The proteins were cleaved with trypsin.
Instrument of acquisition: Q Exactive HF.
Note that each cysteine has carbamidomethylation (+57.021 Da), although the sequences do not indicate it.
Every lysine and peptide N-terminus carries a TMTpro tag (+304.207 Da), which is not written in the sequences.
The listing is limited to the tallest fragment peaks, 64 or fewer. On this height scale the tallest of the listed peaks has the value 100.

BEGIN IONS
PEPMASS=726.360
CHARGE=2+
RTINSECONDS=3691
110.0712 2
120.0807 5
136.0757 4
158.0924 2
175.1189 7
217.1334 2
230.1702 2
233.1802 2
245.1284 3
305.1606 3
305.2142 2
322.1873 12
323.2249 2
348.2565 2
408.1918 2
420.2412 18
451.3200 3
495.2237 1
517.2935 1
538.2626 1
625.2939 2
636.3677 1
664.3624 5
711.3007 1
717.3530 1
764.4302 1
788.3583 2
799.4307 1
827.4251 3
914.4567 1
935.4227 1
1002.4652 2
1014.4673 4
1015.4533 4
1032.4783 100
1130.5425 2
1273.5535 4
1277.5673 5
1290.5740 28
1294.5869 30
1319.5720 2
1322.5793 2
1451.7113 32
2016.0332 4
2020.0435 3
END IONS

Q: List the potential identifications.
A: {"DPFYSSEFR": "confident"}

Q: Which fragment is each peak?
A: 120.0807 (immonium F), 136.0757 (immonium Y), 158.0924 (y1-NH3), 175.1189 (y1), 217.1334 (internal PF-CO), 245.1284 (internal PF), 305.1606 (y2-NH3), 305.2142 (whole tag), 322.1873 (y2), 408.1918 (internal PFY), 420.2412 (b1), 495.2237 (internal PFYS), 517.2935 (b2), 538.2626 (y4), 625.2939 (y5), 636.3677 (a3), 664.3624 (b3), 711.3007 (internal PFYSSE), 717.3530 (parent-H2O²⁺), 788.3583 (y6), 799.4307 (a4), 827.4251 (b4), 914.4567 (b5), 935.4227 (y7), 1014.4673 (y8-H2O), 1015.4533 (y8-NH3), 1032.4783 (y8), 1130.5425 (b7), 1451.7113 (parent)